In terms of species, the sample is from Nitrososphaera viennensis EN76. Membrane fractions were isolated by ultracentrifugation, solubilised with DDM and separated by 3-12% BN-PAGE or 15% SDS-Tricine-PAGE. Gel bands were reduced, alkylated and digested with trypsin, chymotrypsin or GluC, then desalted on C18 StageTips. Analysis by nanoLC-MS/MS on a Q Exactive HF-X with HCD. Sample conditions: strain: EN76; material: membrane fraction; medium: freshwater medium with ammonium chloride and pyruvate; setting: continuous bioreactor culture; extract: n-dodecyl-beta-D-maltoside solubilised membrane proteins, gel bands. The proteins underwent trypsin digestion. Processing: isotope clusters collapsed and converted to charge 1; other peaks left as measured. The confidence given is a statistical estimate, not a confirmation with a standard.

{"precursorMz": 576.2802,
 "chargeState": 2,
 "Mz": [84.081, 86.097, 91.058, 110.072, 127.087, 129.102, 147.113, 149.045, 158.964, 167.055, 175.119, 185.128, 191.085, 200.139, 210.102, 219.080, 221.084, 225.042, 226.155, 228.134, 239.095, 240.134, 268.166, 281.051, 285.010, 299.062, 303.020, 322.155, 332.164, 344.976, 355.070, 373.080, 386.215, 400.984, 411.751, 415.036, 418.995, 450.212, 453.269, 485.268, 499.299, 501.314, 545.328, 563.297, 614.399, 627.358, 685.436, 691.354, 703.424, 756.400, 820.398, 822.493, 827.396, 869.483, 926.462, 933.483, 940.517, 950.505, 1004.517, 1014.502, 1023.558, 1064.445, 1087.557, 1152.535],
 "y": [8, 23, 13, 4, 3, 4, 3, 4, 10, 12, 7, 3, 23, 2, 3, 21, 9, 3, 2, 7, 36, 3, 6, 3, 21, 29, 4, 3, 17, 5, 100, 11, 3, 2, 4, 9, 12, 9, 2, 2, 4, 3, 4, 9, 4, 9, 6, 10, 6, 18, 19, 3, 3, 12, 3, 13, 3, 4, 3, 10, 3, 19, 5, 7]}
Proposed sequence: M[+15.9949]ALEQIQM[+15.9949]R [very strong, 99%]
Modifications: oxidation on M1 and oxidation on M8; Chemical formula: C46H82N14O16S2; Monoisotopic mass: 1150.5475 Da; Precursor mass error: -1.4 ppm; Bond coverage: 8 of 8; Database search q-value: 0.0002; Protein match: Putative SNF7 protein (NVIE_008280, A0A060HNA5); Protein positions: 100-108; Observed mass: 1150.546 Da
Assignments: 175.12 y1; 322.16 y2; 450.21 y3; 563.30 y4; 691.35 y5; 820.40 y6; 933.48 y7; 1004.52 y8; 219.08 b2; 332.16 b3; 386.22 y3-64; 499.30 y4-64; 627.36 y5-64; 756.40 y6-64; 869.48 y7-64; 940.52 y8-64; 268.17 b3-64; 191.09 a2; 86.10 imm. L/I